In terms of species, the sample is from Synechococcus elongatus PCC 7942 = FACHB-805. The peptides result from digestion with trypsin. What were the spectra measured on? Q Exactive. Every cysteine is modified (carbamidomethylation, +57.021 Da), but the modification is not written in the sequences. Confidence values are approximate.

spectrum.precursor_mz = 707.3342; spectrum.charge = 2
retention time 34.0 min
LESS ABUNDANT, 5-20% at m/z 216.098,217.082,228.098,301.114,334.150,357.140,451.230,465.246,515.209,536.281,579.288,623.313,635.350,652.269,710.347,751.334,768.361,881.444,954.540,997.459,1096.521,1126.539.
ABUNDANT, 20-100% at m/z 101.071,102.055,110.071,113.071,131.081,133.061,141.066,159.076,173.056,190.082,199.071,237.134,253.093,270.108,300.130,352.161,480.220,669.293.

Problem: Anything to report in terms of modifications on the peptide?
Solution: No modifications to list.

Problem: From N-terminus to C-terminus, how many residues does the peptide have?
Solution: It has 14 residues.

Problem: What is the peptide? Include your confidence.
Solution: GTESSAIVHDVQGN (confidence 99%)

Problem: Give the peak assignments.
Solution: 102.055 is Imm-E | 141.066 is b(2)-H2O | 173.056 is y(2)-NH3 | 133.061 is y(1) | 352.161 is int. VHD | 159.076 is b(2) | 110.071 is Imm-H | 253.093 is int. HD | 131.081 is a(2) | 190.082 is y(2) | 270.108 is b(3)-H2O | 669.293 is y(6) | 300.130 is y(3)-H2O | 480.220 is int. HDVQ | 199.071 is int. ES-H2O | 101.071 is Imm-Q | 237.134 is int. VH | 997.459 is b(10) | 451.230 is int. VHDV | 652.269 is y(6)-NH3 | 465.246 is int. IVHD | 357.140 is b(4)-H2O | 301.114 is y(3)-NH3 | 1096.521 is b(11) | 768.361 is y(7) | 881.444 is y(8) | 515.209 is b(6)-H2O | 751.334 is y(7)-NH3 | 1126.539 is y(11) | 217.082 is int. ES

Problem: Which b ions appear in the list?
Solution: b2, b10 and b11.

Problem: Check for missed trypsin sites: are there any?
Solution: No missed cleavages.

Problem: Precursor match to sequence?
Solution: The calculated m/z comes out at 707.3339, for an error of +0.5 ppm.

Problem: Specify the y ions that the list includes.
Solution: y1, y2, y6, y7, y8 and y11.